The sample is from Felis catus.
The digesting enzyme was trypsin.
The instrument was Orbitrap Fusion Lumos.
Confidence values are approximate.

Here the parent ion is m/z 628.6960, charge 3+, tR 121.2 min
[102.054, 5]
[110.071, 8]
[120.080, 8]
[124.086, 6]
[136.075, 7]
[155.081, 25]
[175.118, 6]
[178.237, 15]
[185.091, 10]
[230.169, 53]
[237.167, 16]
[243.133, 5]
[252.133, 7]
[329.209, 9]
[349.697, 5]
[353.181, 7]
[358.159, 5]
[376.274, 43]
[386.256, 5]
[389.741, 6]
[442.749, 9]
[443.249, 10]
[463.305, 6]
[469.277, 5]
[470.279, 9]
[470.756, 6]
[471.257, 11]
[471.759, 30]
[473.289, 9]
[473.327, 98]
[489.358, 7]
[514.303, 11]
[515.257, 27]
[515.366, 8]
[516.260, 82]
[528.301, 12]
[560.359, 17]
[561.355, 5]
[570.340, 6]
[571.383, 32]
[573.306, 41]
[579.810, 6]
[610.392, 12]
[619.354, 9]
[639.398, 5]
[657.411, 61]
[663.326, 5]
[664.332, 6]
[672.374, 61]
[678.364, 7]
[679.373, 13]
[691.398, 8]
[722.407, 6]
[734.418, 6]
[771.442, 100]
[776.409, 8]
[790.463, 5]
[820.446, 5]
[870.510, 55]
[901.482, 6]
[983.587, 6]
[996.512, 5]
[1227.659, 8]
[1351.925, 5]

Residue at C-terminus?
It is lysine (K).

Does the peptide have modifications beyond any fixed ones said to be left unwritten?
The answer is yes: a TMT 6/10/11-plex tag on the N-terminus and a TMT 6/10/11-plex tag on K13.

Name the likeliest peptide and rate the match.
{"[+229.1629]-EVDVVVLEDPSPK[+229.1629]": "99%"}

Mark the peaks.
376.274 (y1 +K[+229.1629]), 473.327 (y2 +P), 237.167 (y2++), 560.359 (y3 +S), 657.411 (y4 +P), 329.209 (y4++), 901.482 (y6 +ED), 573.306 (b3 +[+229.1629]-EVD), 672.374 (b4 +V), 771.442 (b5 +V), 870.510 (b6 +V), 983.587 (b7 +L), 1227.659 (b9 +ED), 639.398 (y4-H2O), 185.091 (internal-PS), 243.133 (internal-LE), 358.159 (internal-LED), 102.054 (imm(E)), 230.169 (cleaved tag)